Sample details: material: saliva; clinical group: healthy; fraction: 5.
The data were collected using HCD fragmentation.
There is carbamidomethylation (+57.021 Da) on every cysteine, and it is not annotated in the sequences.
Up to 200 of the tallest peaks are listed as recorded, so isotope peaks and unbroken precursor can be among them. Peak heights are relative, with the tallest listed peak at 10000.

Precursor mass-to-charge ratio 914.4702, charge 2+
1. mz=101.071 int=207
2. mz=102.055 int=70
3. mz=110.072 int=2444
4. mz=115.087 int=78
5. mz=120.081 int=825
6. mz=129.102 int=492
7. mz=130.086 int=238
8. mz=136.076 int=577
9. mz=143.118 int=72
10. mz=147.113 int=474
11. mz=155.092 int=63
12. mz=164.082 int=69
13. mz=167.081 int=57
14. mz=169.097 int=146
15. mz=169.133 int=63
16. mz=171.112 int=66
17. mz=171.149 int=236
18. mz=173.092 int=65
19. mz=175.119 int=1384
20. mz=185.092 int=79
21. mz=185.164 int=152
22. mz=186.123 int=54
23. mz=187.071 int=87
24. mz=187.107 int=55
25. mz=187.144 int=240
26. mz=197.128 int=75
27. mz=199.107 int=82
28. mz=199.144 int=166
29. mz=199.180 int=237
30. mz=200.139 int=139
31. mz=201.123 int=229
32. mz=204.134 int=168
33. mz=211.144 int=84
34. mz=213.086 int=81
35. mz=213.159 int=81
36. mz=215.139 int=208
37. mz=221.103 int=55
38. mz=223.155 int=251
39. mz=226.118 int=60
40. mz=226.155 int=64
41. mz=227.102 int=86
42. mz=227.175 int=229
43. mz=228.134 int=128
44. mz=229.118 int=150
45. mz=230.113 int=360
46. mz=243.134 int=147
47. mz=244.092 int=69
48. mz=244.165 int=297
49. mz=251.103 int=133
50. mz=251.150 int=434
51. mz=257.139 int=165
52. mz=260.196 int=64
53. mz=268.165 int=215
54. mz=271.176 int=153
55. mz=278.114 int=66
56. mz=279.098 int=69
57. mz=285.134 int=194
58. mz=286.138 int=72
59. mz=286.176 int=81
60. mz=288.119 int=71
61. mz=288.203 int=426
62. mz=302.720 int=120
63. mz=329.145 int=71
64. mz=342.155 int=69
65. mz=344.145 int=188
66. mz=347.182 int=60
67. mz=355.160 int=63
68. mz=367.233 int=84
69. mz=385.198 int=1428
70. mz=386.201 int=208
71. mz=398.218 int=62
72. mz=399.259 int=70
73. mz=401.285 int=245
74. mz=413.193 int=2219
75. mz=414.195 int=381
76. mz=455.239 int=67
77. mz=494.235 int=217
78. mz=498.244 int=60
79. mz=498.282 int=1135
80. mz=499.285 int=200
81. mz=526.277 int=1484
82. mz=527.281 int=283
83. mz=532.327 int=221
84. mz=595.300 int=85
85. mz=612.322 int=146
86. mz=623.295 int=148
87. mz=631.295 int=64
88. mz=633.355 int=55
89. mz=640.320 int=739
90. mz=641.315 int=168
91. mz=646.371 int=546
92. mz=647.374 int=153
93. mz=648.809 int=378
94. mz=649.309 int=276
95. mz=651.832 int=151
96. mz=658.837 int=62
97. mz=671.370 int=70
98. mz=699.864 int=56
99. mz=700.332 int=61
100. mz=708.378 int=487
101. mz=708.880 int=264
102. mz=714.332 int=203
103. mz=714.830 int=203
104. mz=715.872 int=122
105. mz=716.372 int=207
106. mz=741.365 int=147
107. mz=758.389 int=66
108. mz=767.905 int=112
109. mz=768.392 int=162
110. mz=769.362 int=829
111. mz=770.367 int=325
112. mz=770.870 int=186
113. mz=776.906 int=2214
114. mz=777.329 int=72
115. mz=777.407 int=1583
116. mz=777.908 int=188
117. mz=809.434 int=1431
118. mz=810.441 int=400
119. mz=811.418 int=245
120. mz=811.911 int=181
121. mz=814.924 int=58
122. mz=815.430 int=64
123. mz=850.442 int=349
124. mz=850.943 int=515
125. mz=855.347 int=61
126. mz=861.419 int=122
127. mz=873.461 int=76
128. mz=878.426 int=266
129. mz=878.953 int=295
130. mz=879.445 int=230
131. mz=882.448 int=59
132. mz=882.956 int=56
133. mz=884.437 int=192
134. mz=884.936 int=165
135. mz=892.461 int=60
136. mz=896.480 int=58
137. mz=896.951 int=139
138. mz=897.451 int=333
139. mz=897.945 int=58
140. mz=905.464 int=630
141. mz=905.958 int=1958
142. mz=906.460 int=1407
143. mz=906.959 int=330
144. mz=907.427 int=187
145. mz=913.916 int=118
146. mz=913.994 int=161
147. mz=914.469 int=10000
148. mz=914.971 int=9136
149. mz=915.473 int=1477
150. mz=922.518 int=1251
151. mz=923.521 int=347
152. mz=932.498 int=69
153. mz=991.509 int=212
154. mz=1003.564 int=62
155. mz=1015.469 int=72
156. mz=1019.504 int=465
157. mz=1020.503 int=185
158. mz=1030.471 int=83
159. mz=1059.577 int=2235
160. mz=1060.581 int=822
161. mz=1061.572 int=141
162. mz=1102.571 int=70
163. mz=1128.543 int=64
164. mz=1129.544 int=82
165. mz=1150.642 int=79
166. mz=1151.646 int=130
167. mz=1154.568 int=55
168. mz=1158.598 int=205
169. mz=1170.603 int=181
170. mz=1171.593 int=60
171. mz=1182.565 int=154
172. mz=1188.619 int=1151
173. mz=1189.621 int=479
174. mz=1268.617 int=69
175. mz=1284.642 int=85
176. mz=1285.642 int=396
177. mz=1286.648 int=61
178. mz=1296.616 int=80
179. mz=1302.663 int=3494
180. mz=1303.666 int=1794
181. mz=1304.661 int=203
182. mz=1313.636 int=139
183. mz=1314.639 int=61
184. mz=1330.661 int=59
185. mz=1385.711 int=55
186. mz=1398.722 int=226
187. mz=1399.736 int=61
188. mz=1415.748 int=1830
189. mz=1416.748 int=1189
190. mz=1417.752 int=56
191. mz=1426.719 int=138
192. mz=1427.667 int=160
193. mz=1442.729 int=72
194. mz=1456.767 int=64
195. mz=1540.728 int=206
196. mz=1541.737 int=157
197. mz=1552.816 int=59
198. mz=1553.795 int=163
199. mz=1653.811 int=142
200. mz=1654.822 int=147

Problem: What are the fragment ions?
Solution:
* 175.12 = y1
* 288.20 = y2
* 401.29 = y3
* 532.33 = y4
* 646.37 = y5
* 809.43 = y6
* 922.52 = y7
* 1059.58 = y8
* 1188.62 = y9
* 1302.66 = y10
* 651.83 = y10^2
* 1415.75 = y11
* 708.38 = y11^2
* 1552.82 = y12
* 776.91 = y12^2
* 850.44 = y13^2
* 878.95 = y14^2
* 413.19 = b4
* 526.28 = b5
* 640.32 = b6
* 769.36 = b7
* 1019.50 = b9
* 1182.57 = b10
* 1296.62 = b11
* 648.81 = b11^2
* 714.33 = b12^2
* 1540.73 = b13
* 1653.81 = b14
* 271.18 = y2-NH3
* 1170.60 = y9-H2O
* 1284.64 = y10-H2O
* 1285.64 = y10-NH3
* 1398.72 = y11-NH3
* 699.86 = y11-NH3^2
* 767.91 = y12-H2O^2
* 768.39 = y12-NH3^2
* 623.30 = b6-NH3
* 101.07 = a2
* 385.20 = a4
* 498.28 = a5
* 612.32 = a6
* 741.37 = a7
* 991.51 = a9
* 1154.57 = a10
* 1268.62 = a11
* 905.46 = precursor-H2O^2
* 905.96 = precursor-NH3^2
* 914.47 = precursor^2
* 199.18 = internal II-CO
* 200.14 = internal LN-CO
* 223.16 = internal HL-CO
* 227.18 = internal II
* 228.13 = internal LN
* 244.09 = internal NE
* 251.15 = internal HL
* 257.14 = internal FH-CO
* 278.11 = internal YN
* 285.13 = internal FH
* 342.16 = internal GFH
* 398.22 = internal FHL
* 455.24 = internal GFHL
* 494.24 = internal HLNE
* 102.06 = imm E
* 110.07 = imm H
* 120.08 = imm F
* 136.08 = imm Y
* 286.14 = internal FH+i
* 386.20 = a4+i
* 414.20 = b4+i
* 499.29 = a5+i
* 527.28 = b5+i
* 647.37 = y5+i
* 649.31 = b11^2+i
* 708.88 = y11^2+i
* 714.83 = b12^2+i
* 770.37 = b7+i
* 777.41 = y12^2+i
* 777.91 = y12^2+2i
* 810.44 = y6+i
* 850.94 = y13^2+i
* 906.46 = precursor-NH3^2+i
* 906.96 = precursor-NH3^2+2i
* 914.97 = precursor^2+i
* 915.47 = precursor^2+2i
* 923.52 = y7+i
* 1020.50 = b9+i
* 1060.58 = y8+i
* 1189.62 = y9+i
* 1286.65 = y10-NH3+i
* 1303.67 = y10+i
* 1304.66 = y10+2i
* 1399.74 = y11-NH3+i
* 1416.75 = y11+i
* 1417.75 = y11+2i
* 1541.74 = b13+i
* 1654.82 = b14+i

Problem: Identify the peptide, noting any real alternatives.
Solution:
1. AGFHLNEHLYNMIIR	secure